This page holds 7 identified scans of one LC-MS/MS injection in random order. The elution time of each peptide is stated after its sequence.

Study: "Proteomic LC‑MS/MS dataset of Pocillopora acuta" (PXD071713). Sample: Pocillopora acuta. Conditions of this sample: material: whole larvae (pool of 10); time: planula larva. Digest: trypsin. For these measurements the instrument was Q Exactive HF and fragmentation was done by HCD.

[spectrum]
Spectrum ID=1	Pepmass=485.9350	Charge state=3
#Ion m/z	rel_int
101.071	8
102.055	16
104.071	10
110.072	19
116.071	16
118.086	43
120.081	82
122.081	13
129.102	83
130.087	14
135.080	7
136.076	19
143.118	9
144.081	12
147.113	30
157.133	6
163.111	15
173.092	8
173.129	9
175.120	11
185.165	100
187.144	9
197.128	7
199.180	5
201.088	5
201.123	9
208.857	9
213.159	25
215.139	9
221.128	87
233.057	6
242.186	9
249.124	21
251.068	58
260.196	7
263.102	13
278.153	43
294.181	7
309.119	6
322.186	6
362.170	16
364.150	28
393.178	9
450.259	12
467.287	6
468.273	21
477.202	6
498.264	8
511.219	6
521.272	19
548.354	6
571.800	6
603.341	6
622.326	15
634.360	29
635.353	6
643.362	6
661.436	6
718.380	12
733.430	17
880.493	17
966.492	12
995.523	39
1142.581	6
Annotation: 147.11 [y1], 278.15 [y2], 393.18 [y3], 521.27 [y4], 634.36 [y5], 733.43 [y6], 880.49 [y7], 995.52 [y8], 498.26 [y8 2+], 1142.58 [y9], 571.80 [y9 2+], 622.33 [y10 2+], 213.16 [b2], 129.10 [y1-H2O], 130.09 [y1-NH3], 185.17 [a2], 362.17 [internal-DFV], 364.15 [internal-TFD], 511.22 [internal-TFDF], 120.08 [imm. F]
Suggested sequence: VITFDFVIKDMK
Confidence: 0.99
Recorded at 41.8 min

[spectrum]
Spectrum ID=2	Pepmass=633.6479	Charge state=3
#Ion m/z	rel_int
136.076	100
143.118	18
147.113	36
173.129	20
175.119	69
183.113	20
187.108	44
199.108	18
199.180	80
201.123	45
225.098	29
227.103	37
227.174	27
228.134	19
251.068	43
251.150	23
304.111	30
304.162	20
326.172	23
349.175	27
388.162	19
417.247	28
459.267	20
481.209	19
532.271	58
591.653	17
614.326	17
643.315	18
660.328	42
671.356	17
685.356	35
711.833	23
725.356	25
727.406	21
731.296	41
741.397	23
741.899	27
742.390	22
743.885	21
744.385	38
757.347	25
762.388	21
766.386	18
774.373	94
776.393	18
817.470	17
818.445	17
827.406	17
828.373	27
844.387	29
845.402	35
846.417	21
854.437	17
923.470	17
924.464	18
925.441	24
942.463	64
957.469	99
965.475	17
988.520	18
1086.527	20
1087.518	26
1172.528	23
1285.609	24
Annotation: 175.12 [y1], 304.16 [y2], 417.25 [y3], 532.27 [y4], 660.33 [y5], 774.37 [y6], 845.40 [y7], 942.46 [y8], 1172.53 [y10], 1285.61 [y11], 643.32 [y11 2+], 711.83 [y12 2+], 227.17 [b2], 614.33 [b5], 727.41 [b6], 957.47 [b8], 757.35 [y6-NH3], 827.41 [y7-H2O], 828.37 [y7-NH3], 924.46 [y8-H2O], 925.44 [y8-NH3], 459.27 [b4-H2O], 199.18 [a2], 225.10 [internal-SH], 251.15 [internal-HL], 388.16 [internal-YSH], 136.08 [imm. Y]
Suggested sequence: ILYSHLDDPANQDIER
Confidence: 0.99
Recorded at 25.8 min

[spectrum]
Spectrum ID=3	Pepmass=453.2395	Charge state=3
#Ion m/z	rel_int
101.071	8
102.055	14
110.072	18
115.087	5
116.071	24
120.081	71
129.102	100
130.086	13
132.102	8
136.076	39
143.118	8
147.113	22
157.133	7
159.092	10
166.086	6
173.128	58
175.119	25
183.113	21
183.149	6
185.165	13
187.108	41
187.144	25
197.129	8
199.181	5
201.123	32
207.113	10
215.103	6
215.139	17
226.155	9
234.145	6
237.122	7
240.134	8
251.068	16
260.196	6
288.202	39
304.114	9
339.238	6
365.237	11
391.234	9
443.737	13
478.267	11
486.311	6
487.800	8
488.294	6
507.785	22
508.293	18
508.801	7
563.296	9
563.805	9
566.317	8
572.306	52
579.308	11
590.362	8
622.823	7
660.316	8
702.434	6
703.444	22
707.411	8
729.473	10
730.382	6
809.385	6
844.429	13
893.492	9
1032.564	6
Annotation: 147.11 [y1], 234.15 [y2], 478.27 [y4], 579.31 [y5], 707.41 [y6], 893.49 [y7], 622.82 [y10 2+], 201.12 [b2], 129.10 [y1-H2O], 130.09 [y1-NH3], 183.11 [b2-H2O], 173.13 [a2], 120.08 [imm. F], 136.08 [imm. Y], 159.09 [imm. W]
Suggested sequence: LSTYWKTPFSK
Confidence: 0.90
Recorded at 31.8 min

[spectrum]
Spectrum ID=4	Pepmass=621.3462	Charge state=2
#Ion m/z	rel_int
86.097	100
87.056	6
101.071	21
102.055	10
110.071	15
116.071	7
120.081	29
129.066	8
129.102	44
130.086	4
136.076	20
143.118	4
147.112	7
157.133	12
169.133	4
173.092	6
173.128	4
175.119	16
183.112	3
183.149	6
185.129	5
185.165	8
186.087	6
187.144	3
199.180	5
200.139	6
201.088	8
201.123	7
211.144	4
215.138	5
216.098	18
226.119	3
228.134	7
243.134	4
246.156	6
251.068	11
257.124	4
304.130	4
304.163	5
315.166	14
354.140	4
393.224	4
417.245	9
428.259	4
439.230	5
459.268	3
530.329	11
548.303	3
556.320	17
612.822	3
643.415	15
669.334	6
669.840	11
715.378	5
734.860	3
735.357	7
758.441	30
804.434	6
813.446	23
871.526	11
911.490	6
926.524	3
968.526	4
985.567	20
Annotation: 175.12 [y1], 304.16 [y2], 417.25 [y3], 530.33 [y4], 643.42 [y5], 758.44 [y6], 871.53 [y7], 985.57 [y8], 129.07 [b2], 257.12 [b3], 354.14 [b4-NH3], 101.07 [a2], 86.10 [imm. L/I], 87.06 [imm. N], 102.06 [imm. E]
Suggested sequence: AGQNLDLLLER
Confidence: 0.99
Recorded at 35.1 min

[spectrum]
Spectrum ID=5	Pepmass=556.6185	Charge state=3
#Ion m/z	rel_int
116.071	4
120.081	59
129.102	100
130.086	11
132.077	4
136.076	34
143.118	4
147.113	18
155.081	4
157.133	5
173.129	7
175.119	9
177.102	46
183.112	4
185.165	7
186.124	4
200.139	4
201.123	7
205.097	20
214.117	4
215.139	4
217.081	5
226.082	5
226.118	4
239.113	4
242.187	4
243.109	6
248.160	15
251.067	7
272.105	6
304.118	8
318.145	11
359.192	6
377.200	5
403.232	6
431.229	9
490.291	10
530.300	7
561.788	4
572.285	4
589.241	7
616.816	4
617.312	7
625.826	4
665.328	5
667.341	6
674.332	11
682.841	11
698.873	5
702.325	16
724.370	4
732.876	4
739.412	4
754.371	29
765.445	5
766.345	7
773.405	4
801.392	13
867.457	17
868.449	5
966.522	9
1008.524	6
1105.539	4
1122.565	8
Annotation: 147.11 [y1], 248.16 [y2], 377.20 [y3], 490.29 [y4], 765.45 [y6], 1008.52 [y8], 1122.57 [y9], 561.79 [y9 2+], 625.83 [y10 2+], 682.84 [y11 2+], 205.10 [b2], 129.10 [y1-H2O], 130.09 [y1-NH3], 116.07 [y2-NH3 2+], 359.19 [y3-H2O], 1105.54 [y9-NH3], 616.82 [y10-H2O 2+], 617.31 [y10-NH3 2+], 674.33 [y11-NH3 2+], 702.33 [b12-NH3 2+], 177.10 [a2], 186.12 [internal-VN-CO], 214.12 [internal-VN], 242.19 [internal-KI], 243.11 [internal-NQ], 120.08 [imm. F]
Suggested sequence: GFVNQNNEFKIETK
Confidence: 0.99
Recorded at 26.3 min

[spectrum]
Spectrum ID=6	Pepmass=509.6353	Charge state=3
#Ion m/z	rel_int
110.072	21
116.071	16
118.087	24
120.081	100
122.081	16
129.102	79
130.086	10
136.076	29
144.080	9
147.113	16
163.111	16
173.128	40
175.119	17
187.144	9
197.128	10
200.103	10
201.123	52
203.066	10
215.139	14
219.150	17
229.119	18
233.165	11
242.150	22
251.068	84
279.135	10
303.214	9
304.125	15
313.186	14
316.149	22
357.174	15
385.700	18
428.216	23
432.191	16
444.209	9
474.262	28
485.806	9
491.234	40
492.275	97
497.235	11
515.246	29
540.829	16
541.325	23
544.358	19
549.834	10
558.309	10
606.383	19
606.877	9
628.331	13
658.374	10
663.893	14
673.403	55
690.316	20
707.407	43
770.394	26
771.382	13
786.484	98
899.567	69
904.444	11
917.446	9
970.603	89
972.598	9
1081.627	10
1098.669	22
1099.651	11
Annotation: 147.11 [y1], 303.21 [y2], 544.36 [y4], 673.40 [y5], 786.48 [y6], 899.57 [y7], 970.60 [y8], 485.81 [y8 2+], 1098.67 [y9], 549.83 [y9 2+], 606.38 [y10 2+], 663.89 [y11 2+], 707.41 [y12 2+], 201.12 [b2], 316.15 [b3], 628.33 [b6], 129.10 [y1-H2O], 130.09 [y1-NH3], 1081.63 [y9-NH3], 540.83 [y9-H2O 2+], 541.33 [y9-NH3 2+], 173.13 [a2], 200.10 [internal-QA], 203.07 [internal-SD], 229.12 [internal-DL], 242.15 [internal-LQ], 313.19 [internal-LQA], 428.22 [internal-DLQA], 444.21 [internal-SDLQ]
Suggested sequence: ISDLQAIIEQLRK
Confidence: 0.99
Recorded at 42.6 min

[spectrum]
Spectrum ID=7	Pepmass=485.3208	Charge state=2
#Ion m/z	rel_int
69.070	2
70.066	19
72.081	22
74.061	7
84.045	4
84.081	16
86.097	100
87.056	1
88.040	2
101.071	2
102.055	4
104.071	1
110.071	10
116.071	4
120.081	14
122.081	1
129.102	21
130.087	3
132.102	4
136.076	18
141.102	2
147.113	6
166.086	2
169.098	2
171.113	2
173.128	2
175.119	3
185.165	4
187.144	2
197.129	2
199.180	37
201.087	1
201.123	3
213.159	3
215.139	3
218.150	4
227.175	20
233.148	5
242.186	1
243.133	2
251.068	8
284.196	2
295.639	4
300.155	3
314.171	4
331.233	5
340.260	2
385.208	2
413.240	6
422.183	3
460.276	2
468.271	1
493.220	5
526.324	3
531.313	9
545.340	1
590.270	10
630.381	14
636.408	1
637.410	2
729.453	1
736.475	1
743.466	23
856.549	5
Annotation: 147.11 [y1], 218.15 [y2], 331.23 [y3], 460.28 [y4], 531.31 [y5], 630.38 [y6], 743.47 [y7], 856.55 [y8], 227.18 [b2], 340.26 [b3], 129.10 [y1-H2O], 130.09 [y1-NH3], 201.12 [y2-NH3], 199.18 [a2], 171.11 [internal-VA], 185.17 [internal-IV-CO], 201.09 [internal-AE], 213.16 [internal-IV], 215.14 [internal-EL-CO], 243.13 [internal-EL], 284.20 [internal-IVA], 300.16 [internal-VAE], 314.17 [internal-AEL], 385.21 [internal-AELA], 413.24 [internal-IVAE], 72.08 [imm. V], 84.05 [imm. E-H2O], 84.08 [imm. K-NH3], 86.10 [imm. L/I], 102.06 [imm. E]
Suggested sequence: ILIVAELAK
Confidence: 0.99
Recorded at 37.6 min